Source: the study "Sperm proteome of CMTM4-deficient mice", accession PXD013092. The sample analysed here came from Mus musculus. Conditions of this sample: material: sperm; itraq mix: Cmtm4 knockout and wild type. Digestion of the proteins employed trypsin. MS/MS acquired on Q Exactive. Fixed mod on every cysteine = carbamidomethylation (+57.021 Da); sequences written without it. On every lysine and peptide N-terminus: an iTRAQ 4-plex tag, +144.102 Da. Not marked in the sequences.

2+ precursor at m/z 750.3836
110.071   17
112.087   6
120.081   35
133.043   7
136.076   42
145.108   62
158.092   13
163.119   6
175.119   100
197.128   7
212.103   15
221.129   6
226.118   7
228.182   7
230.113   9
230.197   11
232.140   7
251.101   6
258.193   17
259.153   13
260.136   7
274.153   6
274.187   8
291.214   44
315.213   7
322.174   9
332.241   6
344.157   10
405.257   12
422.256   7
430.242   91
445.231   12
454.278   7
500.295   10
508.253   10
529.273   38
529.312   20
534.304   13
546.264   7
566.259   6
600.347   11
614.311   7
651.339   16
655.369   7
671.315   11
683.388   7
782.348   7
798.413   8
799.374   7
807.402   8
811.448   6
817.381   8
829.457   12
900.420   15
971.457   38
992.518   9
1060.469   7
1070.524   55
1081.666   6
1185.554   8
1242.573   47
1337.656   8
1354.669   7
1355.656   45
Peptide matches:
- IGDVATQYFADR: almost certain, 99%
Modified residues: only the fixed ones; Theoretical neutral mass: 1498.7538 Da; Precursor mass error: -0.8 ppm; Share of listed intensity explained: 63%; Termini: one end was not made by the enzyme
Fragment assignments: 112.09 -> imm. R-NH3; 120.08 -> imm. F; 136.08 -> imm. Y; 145.11 -> tag ion; 158.09 -> y1-NH3; 175.12 -> y1; 212.10 -> internal TQ-H2O; 230.11 -> internal TQ; 230.20 -> a1; 258.19 -> b1; 315.21 -> b2; 344.16 -> y3-NH3; 430.24 -> b3; 508.25 -> y4; 529.31 -> b4; 600.35 -> b5; 671.32 -> y5; 683.39 -> b6-H2O; 782.35 -> y6-NH3; 799.37 -> y6; 811.45 -> b7-H2O; 829.46 -> b7; 900.42 -> y7; 971.46 -> y8; 992.52 -> b8; 1070.52 -> y9; 1185.55 -> y10; 1242.57 -> y11